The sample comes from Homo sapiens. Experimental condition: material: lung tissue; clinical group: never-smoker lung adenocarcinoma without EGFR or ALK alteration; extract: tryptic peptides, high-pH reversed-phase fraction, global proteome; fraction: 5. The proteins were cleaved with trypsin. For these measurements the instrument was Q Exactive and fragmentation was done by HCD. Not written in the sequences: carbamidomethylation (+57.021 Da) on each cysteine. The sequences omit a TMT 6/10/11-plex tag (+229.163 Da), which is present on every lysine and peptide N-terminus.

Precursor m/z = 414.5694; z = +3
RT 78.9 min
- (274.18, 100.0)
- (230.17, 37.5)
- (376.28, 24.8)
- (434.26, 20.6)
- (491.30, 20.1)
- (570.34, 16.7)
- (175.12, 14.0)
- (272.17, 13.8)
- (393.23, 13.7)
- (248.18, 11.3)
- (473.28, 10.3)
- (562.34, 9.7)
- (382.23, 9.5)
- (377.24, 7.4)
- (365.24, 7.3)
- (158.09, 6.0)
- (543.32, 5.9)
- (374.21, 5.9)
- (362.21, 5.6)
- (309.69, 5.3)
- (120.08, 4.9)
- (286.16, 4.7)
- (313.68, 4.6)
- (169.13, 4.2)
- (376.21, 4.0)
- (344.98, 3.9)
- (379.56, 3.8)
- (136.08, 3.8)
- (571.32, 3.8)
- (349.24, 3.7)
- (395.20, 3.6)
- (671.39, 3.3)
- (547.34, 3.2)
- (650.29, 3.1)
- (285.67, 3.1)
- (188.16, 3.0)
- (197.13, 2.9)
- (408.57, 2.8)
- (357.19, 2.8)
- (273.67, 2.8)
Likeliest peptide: FGHTPVQAR (0.99)
Modifications: only the fixed ones
Matched intensity: 38%
Cleavages seen: 7 of 8
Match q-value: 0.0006
Neutral mass: 1240.686 Da
Order not fixed by the main ion series: Q7-A8
Labelled peaks:
imm. F 120.08
y1-NH3 158.09
y1 175.12
tag ion 230.17
y5++ 285.67
b3++ 286.16
a1 349.24
y3-NH3 357.19
y3 374.21
b5-H2O++ 376.21
b1 377.24
parent-H2O+++ 408.57
b2 434.26
y4 473.28
a3 543.32
y5 570.34
b3 571.32
y6 671.39